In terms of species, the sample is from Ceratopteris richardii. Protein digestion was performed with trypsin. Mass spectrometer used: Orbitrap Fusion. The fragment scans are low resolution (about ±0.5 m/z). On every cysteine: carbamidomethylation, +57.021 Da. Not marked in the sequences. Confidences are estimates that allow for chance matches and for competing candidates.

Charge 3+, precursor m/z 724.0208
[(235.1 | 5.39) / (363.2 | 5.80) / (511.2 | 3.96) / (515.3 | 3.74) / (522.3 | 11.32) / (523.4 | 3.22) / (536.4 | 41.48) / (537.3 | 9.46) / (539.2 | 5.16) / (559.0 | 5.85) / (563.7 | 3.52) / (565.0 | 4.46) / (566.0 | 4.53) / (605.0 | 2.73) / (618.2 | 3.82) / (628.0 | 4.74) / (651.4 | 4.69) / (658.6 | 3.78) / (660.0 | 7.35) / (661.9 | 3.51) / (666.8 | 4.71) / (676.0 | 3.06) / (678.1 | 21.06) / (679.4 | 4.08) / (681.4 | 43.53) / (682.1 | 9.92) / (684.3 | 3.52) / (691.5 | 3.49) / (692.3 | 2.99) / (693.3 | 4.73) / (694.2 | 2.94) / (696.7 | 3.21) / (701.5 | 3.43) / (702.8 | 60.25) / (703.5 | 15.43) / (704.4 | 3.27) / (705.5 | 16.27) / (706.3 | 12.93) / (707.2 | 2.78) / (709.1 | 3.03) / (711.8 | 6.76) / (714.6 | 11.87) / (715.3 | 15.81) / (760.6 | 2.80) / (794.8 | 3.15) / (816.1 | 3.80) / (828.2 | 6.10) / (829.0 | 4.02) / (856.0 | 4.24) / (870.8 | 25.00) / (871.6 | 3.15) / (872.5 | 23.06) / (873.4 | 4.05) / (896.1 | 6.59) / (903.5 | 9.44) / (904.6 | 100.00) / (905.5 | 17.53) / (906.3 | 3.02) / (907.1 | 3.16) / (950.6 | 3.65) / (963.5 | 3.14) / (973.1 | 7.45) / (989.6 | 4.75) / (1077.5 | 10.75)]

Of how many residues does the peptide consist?
The peptide is 20 residues long.

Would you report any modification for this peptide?
Yes, oxidation on M10.

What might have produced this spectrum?
GAPHPASVVM(+15.99)ADAWNKPYSR
How sure: secure

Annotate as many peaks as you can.
904.6 (y(16)++); 681.4 (y(18)+++); 678.1 (y(11)++); 522.3 (y(4)+); 973.1 (y(17)++); 363.2 (b(4)+); 856.0 (y(15)++); 618.2 (b(7)+); 950.6 (y(7)+); 523.4 (y(4)+ isotope); 963.5 (b(10)+)

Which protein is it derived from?
Glycine cleavage system P protein (KP509_33G048300, A0A8T2QQG9), residues 964 to 983.

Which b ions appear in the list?
b4, b7 and b10.